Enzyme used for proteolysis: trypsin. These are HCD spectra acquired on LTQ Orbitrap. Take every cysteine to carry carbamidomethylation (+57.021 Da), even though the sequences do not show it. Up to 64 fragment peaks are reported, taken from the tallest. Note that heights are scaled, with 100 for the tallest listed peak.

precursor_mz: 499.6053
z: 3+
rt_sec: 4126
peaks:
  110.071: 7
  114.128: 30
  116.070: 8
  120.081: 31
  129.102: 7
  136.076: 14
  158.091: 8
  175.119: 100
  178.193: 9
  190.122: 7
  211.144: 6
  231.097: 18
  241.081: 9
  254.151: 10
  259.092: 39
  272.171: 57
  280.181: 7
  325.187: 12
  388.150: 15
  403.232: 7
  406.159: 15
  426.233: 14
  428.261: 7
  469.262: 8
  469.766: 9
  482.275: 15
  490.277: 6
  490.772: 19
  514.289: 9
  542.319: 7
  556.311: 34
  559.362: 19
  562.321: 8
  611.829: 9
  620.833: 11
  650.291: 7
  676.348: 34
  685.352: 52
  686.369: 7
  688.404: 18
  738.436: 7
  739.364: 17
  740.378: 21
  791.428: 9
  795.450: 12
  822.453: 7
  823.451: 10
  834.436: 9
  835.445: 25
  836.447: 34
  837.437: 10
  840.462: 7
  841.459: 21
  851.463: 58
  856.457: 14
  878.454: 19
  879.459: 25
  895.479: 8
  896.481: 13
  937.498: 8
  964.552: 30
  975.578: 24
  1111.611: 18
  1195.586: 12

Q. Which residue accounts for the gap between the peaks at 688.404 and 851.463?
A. The observed gap, 163.059, agrees with the residue mass of tyrosine (Y), 163.063.

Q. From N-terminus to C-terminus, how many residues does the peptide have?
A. 11 residues long.

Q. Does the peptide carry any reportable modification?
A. Yes; dimethylation on the N-terminus and dimethylation on K8.

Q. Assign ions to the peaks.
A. immonium F (120.081); immonium Y (136.076); y1-17 (158.091); y1 (175.119); internal-EE-28 (231.097); internal-EE-18 (241.081); internal-EE (259.092); y4^2+ (280.181); internal-EEF-18 (388.150); y3 (403.232); internal-EEF (406.159); y6^2+ (426.233); internal-EK(me2)LD (514.289); y4-17 (542.319); y8^2+ (556.311); y4 (559.362); internal-LYEK(me2) (562.321); y9-18^2+ (611.829); y9^2+ (620.833); y10-18^2+ (676.348); y10^2+ (685.352); y5 (688.404); y6-17 (834.436); y6 (851.463); y7 (964.552); y8 (1111.611)

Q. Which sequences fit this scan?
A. (me2)-VEEFLYEK(me2)LDR
ID confidence: probable
Competing matches: none found

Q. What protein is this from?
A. Endophilin-B2 (Sh3glb2, Q8R3V5), residues 72 to 82.

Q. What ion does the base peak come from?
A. Peak m/z 175.119 -> y1: the last residue (R), charge 1+.

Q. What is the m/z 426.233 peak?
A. m/z: 426.233 | Ion: y6^2+ | Description: the last 6 residues (YEKLDR), charge 2+

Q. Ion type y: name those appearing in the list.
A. y1, y3, y4, y5, y6, y7, y8, y9 and y10.